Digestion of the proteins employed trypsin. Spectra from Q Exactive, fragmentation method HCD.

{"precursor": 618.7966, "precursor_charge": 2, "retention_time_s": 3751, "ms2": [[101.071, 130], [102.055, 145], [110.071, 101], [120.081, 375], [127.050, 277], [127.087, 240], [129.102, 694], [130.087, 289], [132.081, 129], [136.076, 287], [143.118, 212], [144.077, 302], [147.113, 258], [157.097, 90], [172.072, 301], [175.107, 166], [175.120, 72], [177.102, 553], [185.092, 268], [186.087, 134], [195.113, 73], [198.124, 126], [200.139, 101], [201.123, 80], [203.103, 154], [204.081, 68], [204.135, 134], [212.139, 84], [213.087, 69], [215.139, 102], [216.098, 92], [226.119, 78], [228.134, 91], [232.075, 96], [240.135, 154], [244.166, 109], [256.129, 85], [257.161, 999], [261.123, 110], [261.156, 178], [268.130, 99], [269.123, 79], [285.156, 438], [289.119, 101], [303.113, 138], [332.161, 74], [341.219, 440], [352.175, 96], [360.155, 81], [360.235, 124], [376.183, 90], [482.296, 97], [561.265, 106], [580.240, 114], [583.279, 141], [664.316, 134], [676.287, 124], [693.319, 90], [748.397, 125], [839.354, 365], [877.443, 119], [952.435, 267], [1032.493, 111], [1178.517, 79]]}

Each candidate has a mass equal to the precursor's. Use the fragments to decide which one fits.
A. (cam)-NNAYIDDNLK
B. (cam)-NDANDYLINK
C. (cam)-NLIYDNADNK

C.

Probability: 85%
Ion assignments:
y1-H2O+ 129.102
y1-NH3+ 130.087
imm. Y 136.076
a1+ 144.077
y1+ 147.113
b1+ 172.072
a2+ 257.161
y2+ 261.156
b2-NH3+ 268.130
b2+ 285.156
y3+ 376.183
y5+ 561.265
y6+ 676.287
y7+ 839.354
y8+ 952.435